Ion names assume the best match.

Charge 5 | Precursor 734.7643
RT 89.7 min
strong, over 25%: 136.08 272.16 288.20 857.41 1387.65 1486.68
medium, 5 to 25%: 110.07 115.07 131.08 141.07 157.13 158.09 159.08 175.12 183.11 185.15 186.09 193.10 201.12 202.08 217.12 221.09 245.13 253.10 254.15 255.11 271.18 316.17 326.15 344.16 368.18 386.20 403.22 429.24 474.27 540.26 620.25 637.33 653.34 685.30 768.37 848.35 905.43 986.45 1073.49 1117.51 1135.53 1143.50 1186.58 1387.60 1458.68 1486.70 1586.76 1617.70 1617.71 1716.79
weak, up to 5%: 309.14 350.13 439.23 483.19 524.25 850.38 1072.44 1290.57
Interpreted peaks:
175.12	y1
288.20	y2
403.22	y3
474.27	y4
637.33	y5
857.41	y7
986.45	y8
1073.49	y9
1186.58	y10
186.09	b3
386.20	b5
271.18	y2-NH3
439.23	b6-H2O
158.09	a3
316.17	internal-PFA
350.13	internal-EYG
653.34	internal-PFASHI
110.07	H immonium
136.08	Y immonium
Sequence: GGAISAIVPFASHIDHTEHDVMVVISEYGYADLR, 90%
Elemental formula: C164H249N43O51S
Precursor mass error: -2.2 ppm
Share of listed intensity explained: 42%
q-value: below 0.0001
Precursor neutral mass: 3668.785 Da

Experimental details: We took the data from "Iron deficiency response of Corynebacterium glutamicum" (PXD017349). This one is from Corynebacterium glutamicum ATCC 13032. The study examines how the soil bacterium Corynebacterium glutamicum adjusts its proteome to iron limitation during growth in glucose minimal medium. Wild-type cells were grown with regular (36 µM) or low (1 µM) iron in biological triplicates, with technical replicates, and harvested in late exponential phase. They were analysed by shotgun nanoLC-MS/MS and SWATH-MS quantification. The sample: strain: ATCC 13032; genotype: wild type; material: cells; medium: glucose minimal medium; time: late exponential phase; treatment: regular iron; dose: 36 µM iron. The peptides result from digestion with trypsin. For these measurements the instrument was TripleTOF 6600.